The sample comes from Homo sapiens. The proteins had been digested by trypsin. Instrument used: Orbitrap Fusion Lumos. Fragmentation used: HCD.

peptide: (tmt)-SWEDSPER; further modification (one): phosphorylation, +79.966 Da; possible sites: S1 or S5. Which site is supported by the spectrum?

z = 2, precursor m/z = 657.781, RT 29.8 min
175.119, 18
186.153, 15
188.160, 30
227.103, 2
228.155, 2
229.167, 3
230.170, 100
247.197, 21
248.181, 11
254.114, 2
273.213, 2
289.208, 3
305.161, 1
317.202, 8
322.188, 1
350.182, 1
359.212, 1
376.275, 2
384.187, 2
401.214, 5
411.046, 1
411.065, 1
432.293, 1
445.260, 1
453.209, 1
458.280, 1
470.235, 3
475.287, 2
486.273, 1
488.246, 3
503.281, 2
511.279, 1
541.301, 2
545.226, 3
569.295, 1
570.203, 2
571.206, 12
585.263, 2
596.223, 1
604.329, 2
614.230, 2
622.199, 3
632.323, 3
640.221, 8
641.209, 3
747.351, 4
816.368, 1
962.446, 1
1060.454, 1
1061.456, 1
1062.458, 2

Agreement with b1 at 317.202, b3 at 632.323 and b4 at 747.351 is found for S5 but not for S1. S5 bears the modification, and the peptide is (tmt)-SWEDS(ph)PER.

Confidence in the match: confident
Fragment ions: y1 at 175.119, y3 at 401.214, b1 at 317.202, b2 at 503.281, b3 at 632.323, b4 at 747.351, y3-NH3 at 384.187, y4-H3PO4 at 470.235, y5-H3PO4 at 585.263, b5-H3PO4 at 816.368, a1 at 289.208, a2 at 475.287, a3 at 604.329, cleaved tag at 230.170